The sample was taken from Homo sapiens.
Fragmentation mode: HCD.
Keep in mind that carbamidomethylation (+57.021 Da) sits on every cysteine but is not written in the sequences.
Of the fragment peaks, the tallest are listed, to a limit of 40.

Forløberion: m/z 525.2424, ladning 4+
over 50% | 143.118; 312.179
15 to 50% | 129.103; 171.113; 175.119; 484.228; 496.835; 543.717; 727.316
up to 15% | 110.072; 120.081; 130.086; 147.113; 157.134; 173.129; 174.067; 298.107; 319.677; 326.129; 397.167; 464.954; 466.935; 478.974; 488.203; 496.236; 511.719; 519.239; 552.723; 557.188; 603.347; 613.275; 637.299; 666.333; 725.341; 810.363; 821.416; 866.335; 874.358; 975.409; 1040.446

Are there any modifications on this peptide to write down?
Yes, the peptide bears oxidation on M13.

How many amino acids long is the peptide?
Residue count: 19.

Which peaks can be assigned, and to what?
110.07: imm. H
143.12: a2
171.11: b2
175.12: y1
312.18: y2
326.13: internal MGH
397.17: internal MGHA
484.23: y4
488.20: y8++
496.24: b5
543.72: y9-H2O++
552.72: y9++
613.28: y5
666.33: b7
727.32: y6
874.36: y7
975.41: y8
1040.45: y9-CH4SO

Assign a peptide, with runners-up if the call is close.
GIMGHAVQTVETM(+15.99)NEGDHR
Estimated probability: 0.99

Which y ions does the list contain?
y1, y2, y4, y5, y6, y7, y8 and y9.

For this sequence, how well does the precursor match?
The calculated m/z is 525.2415, so the error is +1.8 ppm.

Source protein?
Gem-associated protein 6 (GEMIN6, Q8WXD5), residues 59 to 77.

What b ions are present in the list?
b2, b5 and b7.